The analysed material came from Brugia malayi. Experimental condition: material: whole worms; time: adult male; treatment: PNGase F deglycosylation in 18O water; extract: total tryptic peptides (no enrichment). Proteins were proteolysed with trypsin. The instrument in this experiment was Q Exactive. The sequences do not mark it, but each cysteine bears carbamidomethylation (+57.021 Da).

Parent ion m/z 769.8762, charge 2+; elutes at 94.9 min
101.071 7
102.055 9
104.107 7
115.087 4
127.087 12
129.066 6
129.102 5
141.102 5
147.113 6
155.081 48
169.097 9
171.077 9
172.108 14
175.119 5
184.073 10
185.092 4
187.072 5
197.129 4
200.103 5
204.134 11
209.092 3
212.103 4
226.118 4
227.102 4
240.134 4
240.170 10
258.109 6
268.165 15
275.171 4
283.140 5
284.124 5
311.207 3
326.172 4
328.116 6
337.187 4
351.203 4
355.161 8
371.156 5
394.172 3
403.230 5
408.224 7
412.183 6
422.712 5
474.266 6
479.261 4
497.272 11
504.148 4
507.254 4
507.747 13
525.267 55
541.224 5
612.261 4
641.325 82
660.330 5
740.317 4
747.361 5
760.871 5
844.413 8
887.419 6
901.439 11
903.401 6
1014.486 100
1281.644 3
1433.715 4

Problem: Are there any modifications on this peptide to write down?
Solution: Yes, record oxidation on P7.

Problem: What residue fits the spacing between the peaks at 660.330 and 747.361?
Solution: A difference of 87.031 is observed; it matches serine (S), residue mass 87.032.

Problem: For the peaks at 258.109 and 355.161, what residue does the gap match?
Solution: The spacing of 97.052 matches proline (P), whose residue mass is 97.053.

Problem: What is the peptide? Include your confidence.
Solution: AGEPGLP[Oxidation]GPSGEAGAAGK, strong, 90%

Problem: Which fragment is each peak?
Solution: {"a2": 101.07, "E immonium": 102.06, "internal-PG-CO": 127.09, "b2": 129.07, "y1-H2O": 129.10, "y1": 147.11, "internal-PG": 155.08, "internal-P[Oxidation]G": 171.08, "internal-PS": 185.09, "internal-GE": 187.07, "internal-AGA": 200.10, "y2": 204.13, "internal-EP-H2O": 209.09, "internal-EP": 227.10, "b3": 258.11, "internal-PGL": 268.17, "y3": 275.17, "internal-GEP": 284.12, "b4": 355.16, "internal-PSGE": 371.16, "b5-H2O": 394.17, "y5": 403.23, "b5": 412.18, "y10++": 422.71, "y6": 474.27, "a6": 497.27, "b6-H2O": 507.25, "y12++": 507.75, "b6": 525.27, "internal-P[Oxidation]GPSGE": 541.22, "y15++": 641.33, "y8": 660.33, "y9": 747.36, "precursor-H2O++": 760.87, "y10": 844.41, "y11": 901.44, "y12": 1014.49, "y15": 1281.64}

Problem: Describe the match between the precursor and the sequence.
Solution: The m/z should be 769.8759 in theory, so the error is +0.4 ppm.

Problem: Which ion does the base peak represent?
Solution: The peak at m/z 1014.486 is the ion y12, which here means the last 12 residues (PGPSGEAGAAGK), charge 1+.

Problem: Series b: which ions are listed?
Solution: b2, b3, b4, b5 and b6.

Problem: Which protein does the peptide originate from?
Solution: Bm5663 (Bm5663, A0A0J9YA43), residues 232 to 249 (shared; other genes: 1).